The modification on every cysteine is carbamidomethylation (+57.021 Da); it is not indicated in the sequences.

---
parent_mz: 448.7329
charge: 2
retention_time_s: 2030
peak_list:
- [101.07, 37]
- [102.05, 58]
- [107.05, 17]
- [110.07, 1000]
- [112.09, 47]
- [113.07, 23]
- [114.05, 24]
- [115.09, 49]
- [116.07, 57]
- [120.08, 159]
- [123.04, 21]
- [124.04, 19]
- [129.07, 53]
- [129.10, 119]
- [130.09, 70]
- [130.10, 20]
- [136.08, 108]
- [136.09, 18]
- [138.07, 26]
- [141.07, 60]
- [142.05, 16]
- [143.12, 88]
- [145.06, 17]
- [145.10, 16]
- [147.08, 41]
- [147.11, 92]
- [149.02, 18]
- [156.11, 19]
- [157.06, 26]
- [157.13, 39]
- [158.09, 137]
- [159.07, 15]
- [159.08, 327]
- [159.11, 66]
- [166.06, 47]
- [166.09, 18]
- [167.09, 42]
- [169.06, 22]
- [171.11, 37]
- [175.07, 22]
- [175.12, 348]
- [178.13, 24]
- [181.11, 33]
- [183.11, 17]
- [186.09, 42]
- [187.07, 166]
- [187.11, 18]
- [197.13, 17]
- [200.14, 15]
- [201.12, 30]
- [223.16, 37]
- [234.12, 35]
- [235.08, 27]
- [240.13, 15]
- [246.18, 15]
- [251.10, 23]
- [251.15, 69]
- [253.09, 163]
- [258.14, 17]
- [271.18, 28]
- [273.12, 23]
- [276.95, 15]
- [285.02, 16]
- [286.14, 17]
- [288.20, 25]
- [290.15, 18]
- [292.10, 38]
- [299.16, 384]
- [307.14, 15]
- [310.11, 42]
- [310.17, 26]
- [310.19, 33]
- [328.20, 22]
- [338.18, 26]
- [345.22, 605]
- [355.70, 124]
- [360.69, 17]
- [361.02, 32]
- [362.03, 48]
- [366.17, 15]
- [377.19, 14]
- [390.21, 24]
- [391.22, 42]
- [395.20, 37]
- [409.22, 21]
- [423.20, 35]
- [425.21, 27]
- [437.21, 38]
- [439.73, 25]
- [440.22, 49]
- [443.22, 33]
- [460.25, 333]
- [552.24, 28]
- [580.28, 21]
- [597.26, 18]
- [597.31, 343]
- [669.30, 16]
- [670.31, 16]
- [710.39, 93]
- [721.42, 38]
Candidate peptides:
1. DALHDGLR | 0.99
Modifications: none; Molecular formula: C37H61N13O13; Monoisotopic mass: 895.4512 Da; Precursor error: +0.1 ppm; Intensity explained: 68%; Bond coverage: 7 of 7; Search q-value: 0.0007
Assigned peaks: 110.07 (imm H), 112.09 (imm R-NH3), 143.12 (internal GL-CO), 158.09 (y1-NH3), 159.08 (a2), 169.06 (b2-H2O), 171.11 (internal GL), 175.12 (y1), 187.07 (b2), 223.16 (internal LH-CO), 251.15 (internal LH), 253.09 (internal HD), 271.18 (y2-NH3), 286.14 (internal DGL), 288.20 (y2), 290.15 (y5-H2O++), 299.16 (y5++), 310.11 (internal HDG), 328.20 (y3-NH3), 345.22 (y3), 355.70 (y6++), 366.17 (internal LHD), 391.22 (y7++), 409.22 (a4), 423.20 (internal LHDG), 437.21 (b4), 439.73 (p-H2O++), 440.22 (p-NH3++), 443.22 (y4-NH3), 460.25 (y4), 552.24 (b5), 580.28 (y5-NH3), 597.31 (y5), 710.39 (y6)

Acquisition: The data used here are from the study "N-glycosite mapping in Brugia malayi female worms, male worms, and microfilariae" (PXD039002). The sample comes from Brugia malayi. Sample details: material: microfilariae; time: microfilariae; treatment: PNGase F deglycosylation in 18O water; extract: total tryptic peptides (no enrichment). Proteins were digested with trypsin. How were the spectra acquired? On Q Exactive, using HCD.